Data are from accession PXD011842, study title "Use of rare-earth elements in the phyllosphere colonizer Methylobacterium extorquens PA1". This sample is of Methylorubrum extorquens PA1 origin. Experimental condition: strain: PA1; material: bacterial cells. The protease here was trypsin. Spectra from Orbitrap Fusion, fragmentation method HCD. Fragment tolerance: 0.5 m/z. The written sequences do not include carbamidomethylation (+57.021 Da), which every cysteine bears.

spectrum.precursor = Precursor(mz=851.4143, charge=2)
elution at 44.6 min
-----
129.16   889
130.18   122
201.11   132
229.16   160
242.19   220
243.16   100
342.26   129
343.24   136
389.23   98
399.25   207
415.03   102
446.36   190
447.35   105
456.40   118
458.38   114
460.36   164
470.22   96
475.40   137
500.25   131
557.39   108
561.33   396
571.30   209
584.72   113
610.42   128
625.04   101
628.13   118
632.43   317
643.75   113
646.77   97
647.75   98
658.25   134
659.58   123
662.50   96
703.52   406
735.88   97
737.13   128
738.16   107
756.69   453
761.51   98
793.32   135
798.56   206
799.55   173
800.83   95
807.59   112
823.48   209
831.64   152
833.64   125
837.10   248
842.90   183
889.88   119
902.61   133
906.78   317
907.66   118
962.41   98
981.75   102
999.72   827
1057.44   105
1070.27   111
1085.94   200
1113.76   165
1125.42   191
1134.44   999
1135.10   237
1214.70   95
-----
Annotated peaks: y4 = 446.36; y5 +D = 561.33; y6 +A = 632.43; y8 +QA = 831.64; y9 +A = 902.61; y10 +P = 999.72; y11 +N = 1113.76; y11^2 = 557.39; y12 +T = 1214.70; y13^2 +A = 643.75; b2 +EV = 229.16; b3-18 = 342.26; b4-18 = 399.25; b5-18 = 470.22; b6-18 = 571.30; a5 = 460.36; y3 or a4 = 389.23; y7 or b7 = 703.52; b10-18 or y10-18 = 981.75; precursor-18^2 = 842.90
Possible identities:
* EVMGATNPAQAADGTIR	99%
Modifications: none
Formula: C69H116N22O26S
Calculated mass: 1700.8152 Da
Precursor error: -0.7 ppm
Share of listed intensity explained: 35%
Bonds covered: 10 of 16
From protein: Nucleoside diphosphate kinase (ndk, A9W4A4)
Precursor neutral mass: 1700.814 Da
Residues whose order the peaks leave open: E1-V2, M3-G4, Q10-A11, G14-R17